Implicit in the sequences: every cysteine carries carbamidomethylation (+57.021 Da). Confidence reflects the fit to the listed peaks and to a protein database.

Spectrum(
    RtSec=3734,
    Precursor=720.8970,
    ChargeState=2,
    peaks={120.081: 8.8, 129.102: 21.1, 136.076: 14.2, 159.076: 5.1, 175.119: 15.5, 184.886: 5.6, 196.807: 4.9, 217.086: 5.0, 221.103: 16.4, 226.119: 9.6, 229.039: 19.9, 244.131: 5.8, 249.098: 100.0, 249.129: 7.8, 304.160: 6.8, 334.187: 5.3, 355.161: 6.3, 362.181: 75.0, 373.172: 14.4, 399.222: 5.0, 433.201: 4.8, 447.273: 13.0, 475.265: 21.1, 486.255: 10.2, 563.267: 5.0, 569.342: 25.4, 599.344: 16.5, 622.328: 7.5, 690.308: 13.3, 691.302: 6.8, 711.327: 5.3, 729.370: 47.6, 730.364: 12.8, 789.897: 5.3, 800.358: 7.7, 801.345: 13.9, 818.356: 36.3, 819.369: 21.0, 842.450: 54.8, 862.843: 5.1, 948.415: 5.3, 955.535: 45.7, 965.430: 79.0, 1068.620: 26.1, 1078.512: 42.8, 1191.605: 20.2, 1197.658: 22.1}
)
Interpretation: DKELLICPPVTR (very strong)
Chemical formula: C63H109N17O19S
Mass error: -0.8 ppm
Backbone bonds with an ion: 7 of 11
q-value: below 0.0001
Organism: Homo sapiens
Neutral mass: 1439.779 Da
Residues whose order the peaks leave open: D1-K2, P8-T11
Fragment annotation:
- y1, 175.119
- y5, 569.342
- y6, 729.370
- y7, 842.450
- y8, 955.535
- y9, 1068.620
- y10, 1197.658
- b2, 244.131
- b3, 373.172
- b4, 486.255
- b5, 599.344
- b2-H2O, 226.119
- b3-H2O, 355.161

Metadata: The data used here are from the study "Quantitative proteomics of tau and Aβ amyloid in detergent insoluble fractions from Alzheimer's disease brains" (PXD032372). The sample material stems from Homo sapiens. Conditions of this sample: material: frontal cortex; clinical group: Alzheimer's disease. Digestion enzyme: trypsin. These are HCD spectra acquired on Orbitrap Eclipse.